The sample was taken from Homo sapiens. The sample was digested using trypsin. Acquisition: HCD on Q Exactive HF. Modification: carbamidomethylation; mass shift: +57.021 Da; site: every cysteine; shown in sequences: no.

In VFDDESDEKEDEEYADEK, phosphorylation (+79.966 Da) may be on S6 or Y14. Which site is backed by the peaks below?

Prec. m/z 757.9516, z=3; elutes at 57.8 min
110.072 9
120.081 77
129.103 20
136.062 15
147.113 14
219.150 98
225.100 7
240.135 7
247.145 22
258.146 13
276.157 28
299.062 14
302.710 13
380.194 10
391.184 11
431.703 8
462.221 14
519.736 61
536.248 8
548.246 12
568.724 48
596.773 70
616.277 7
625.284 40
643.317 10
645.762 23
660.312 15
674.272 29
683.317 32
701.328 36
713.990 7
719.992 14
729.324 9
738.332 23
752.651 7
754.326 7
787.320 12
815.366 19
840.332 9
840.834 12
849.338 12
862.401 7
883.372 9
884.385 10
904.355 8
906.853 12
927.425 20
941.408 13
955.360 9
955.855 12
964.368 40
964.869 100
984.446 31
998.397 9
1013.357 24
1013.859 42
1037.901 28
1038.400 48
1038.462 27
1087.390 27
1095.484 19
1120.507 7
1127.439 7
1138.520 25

Modified at S6: VFDDES[Phospho]DEKEDEEYADEK. Looking at y5 at 625.284, y7 at 883.372 and y8 at 998.397, the match is with S6, not with Y14.

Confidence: 0.99
Identified fragments:
F immonium	120.081
y1-H2O	129.103
y1	147.113
a2	219.150
b2	247.145
y2-H2O	258.146
y2	276.157
y3	391.184
y4	462.221
y5	625.284
y6	754.326
y14-H3PO4^2	849.338
y7	883.372
y15-H3PO4^2	906.853
y16-H3PO4^2	964.368
y8	998.397
y16^2	1013.357
y16^2 isotope	1013.859
y17-H3PO4^2	1037.901
y17-H3PO4^2 isotope	1038.400
y9	1127.439